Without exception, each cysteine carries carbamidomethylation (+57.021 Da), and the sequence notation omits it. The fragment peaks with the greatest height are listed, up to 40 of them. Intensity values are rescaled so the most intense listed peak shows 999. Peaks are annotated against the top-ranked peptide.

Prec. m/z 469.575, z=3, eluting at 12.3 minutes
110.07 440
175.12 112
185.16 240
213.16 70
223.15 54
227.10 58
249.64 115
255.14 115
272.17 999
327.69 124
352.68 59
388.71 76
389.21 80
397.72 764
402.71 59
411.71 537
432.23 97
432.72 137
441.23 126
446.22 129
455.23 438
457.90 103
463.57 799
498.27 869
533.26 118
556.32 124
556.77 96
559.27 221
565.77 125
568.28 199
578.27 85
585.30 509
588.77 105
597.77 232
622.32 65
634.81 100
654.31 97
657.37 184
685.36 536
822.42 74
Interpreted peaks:
* 110.07 = imm H
* 175.12 = y1+
* 227.10 = int PE
* 249.64 = y4++
* 255.14 = y2-NH3+
* 272.17 = y2+
* 352.68 = y6-H2O++
* 402.71 = b7-H2O++
* 411.71 = b7++
* 446.22 = b8-H2O++
* 455.23 = b8++
* 463.57 = precursor-H2O+++
* 498.27 = y4+
* 556.32 = b5+
* 559.27 = b10-H2O++
* 568.28 = b10++
* 585.30 = y5+
* 657.37 = a6+
* 685.36 = b6+
* 822.42 = b7+
Assignment: ASRLQEHSPEPR
Confidence: almost certain
Competing matches: none close
Modified residues: none | Chemical formula: C58H95N21O20 | Explained intensity: 69% | Cleavages seen: 6 of 11 | Neutral mass: 1405.703 Da | Residues whose order the peaks leave open: A1-Q5, P9-E10

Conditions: Frag. method: HCD. Sample: chemically synthesised peptides.